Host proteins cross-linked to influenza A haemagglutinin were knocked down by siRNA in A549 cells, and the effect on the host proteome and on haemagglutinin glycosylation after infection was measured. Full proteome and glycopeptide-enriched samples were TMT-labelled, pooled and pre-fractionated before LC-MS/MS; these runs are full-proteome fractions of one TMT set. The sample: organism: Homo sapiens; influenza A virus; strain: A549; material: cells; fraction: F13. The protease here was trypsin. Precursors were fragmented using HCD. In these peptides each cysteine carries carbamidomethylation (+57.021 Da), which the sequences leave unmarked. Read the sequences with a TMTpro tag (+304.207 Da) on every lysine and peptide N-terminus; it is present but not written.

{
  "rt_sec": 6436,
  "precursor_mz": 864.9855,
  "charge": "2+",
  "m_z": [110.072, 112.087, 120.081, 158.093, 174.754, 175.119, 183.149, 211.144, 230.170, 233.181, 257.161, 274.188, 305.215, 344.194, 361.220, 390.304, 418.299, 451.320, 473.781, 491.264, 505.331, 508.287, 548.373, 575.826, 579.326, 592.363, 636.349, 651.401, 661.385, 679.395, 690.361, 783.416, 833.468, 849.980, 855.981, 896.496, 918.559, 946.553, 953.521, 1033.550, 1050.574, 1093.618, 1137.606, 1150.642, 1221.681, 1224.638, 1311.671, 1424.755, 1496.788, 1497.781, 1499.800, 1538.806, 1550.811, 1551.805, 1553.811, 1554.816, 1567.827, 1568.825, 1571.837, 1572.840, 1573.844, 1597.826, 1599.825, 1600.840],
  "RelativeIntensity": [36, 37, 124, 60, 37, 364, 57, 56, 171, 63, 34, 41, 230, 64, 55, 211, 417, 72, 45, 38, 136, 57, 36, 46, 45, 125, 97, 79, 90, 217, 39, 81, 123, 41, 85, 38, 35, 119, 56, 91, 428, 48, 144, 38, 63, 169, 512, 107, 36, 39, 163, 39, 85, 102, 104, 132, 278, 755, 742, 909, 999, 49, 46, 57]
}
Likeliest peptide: LSSSPGLFGAFSVR (99%)
PTMs: only the fixed ones
Monoisotopic mass: 1727.9531 Da
Precursor error: +1.9 ppm
Cleavages seen: 13 of 13
Protein: Regulation of nuclear pre-mRNA domain-containing protein 2 (RPRD2, Q5VT52)
Position in protein: 906-919
Species: Homo sapiens
Observed mass: 1727.956 Da
Fragment annotation: y13 (1311.671); y10 (1050.574); b1 (418.299); y1 (175.119); whole tag (305.215); b4 (679.395); a1 (390.304); y12 (1224.638); y11 (1137.606); b2 (505.331); b3 (592.363); imm F (120.081); b6 (833.468); b7 (946.553); y6 (636.349); y10-NH3 (1033.550); b4-H2O (661.385); parent-H2O++ (855.981); y7 (783.416); a4 (651.401); y3-NH3 (344.194); b10 (1221.681); y1-NH3 (158.093); y4 (508.287); y9 (953.521); y3 (361.220); b8 (1093.618); y5 (579.326); y2 (274.188); y4-NH3 (491.264); y8 (896.496); b9 (1150.642); imm R-NH3 (112.087); a7 (918.559); y2-NH3 (257.161)